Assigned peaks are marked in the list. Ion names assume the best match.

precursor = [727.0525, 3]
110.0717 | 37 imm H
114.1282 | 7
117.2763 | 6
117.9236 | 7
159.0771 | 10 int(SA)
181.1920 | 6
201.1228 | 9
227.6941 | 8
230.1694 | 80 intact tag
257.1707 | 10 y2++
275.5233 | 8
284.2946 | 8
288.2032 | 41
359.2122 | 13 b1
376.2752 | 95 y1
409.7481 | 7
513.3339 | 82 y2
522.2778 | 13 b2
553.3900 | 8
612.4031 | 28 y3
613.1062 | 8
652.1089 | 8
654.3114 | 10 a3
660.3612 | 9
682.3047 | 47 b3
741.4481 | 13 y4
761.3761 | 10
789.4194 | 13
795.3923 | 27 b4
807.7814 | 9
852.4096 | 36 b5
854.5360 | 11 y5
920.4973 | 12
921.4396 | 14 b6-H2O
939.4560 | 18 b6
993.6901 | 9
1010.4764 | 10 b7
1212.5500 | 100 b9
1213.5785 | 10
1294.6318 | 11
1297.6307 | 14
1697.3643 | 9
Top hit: [TMT6plex]-EYC[Carbamidomethyl]LGSASDLLEVHK[TMT6plex] - secure, 99%
Formula: C90[13C]8H157N21[15N]2O30S; Mass error: -1.8 ppm; Explained intensity: 73%; Backbone bonds with an ion: 13 of 14; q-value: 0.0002; Measured neutral mass: 2178.136 Da

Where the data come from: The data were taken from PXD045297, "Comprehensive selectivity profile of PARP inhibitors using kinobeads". The sample originates from Homo sapiens. Lysate mix (HEK293, K-562, placenta, HepG2) incubated with kinobeads and inhibitor dose series (30 uM start, 5-fold dilution); TMT labelled, no offline fractionation, Orbitrap LC-MS/MS. The sample: material: lysate mix of HEK293, K-562, HepG2 cells and placenta; method: kinobeads pull-down, TMT labelled. Digestion was done with trypsin.